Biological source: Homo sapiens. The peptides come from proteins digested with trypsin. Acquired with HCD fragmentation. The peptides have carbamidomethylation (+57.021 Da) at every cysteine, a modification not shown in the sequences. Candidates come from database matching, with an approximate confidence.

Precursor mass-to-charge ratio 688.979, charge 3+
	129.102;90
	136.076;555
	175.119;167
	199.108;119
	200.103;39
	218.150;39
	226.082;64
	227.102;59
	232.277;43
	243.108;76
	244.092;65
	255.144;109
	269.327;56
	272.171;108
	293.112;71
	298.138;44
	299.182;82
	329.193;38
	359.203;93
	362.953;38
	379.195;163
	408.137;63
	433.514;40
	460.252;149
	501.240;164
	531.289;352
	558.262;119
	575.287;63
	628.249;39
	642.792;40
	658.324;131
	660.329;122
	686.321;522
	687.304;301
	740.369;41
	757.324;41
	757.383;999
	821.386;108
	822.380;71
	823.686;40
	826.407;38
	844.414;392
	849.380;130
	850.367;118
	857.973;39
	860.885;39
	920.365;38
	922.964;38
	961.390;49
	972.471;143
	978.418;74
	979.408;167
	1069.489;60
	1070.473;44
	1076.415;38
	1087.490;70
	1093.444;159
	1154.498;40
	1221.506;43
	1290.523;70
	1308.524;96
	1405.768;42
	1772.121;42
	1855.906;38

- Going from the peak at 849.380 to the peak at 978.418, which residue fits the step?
  Subtraction gives 129.038, which matches the residue mass of glutamate (E) (129.043).

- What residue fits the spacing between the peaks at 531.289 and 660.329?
  Measured gap 129.040 versus residue mass 129.043: a match to glutamate (E).

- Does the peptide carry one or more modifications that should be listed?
  Yes. To report: deamidation on N10.

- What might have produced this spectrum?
  RAASDGQYEN(deam)QSPEATSPR
Estimated probability: 0.90
Also possible: RAASDGQ(deam)YENQSPEATSPR 0.10

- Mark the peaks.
  136.076 [Y immonium], 175.119 [y1], 199.108 [int PE-CO], 227.102 [int PE], 244.092 [int N(deam)Q], 255.144 [y2-NH3], 272.171 [y2], 293.112 [int YE], 298.138 [int PEA], 299.182 [b3], 359.203 [y3], 379.195 [y7^2+], 408.137 [int YEN(deam)], 460.252 [y4], 501.240 [b5], 531.289 [y5], 558.262 [b6], 658.324 [a7], 660.329 [y6], 686.321 [b7], 757.383 [y7], 821.386 [a8], 826.407 [y8-H2O], 844.414 [y8], 849.380 [b8], 961.390 [b9-NH3], 972.471 [y9], 978.418 [b9], 1069.489 [y10-H2O], 1070.473 [y10-NH3], 1076.415 [b10-NH3], 1087.490 [y10], 1093.444 [b10], 1221.506 [b11], 1290.523 [b12-H2O]

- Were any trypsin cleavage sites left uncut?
  Yes, 1: after R1.

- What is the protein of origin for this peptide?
  Tensin-1 (TNS1, Q9HBL0), residues 1021 to 1039.

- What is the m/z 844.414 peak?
  m/z 844.414 is y8: the last 8 residues (SPEATSPR), charge 1+.

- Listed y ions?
  y1, y2, y3, y4, y5, y6, y7, y8, y9 and y10.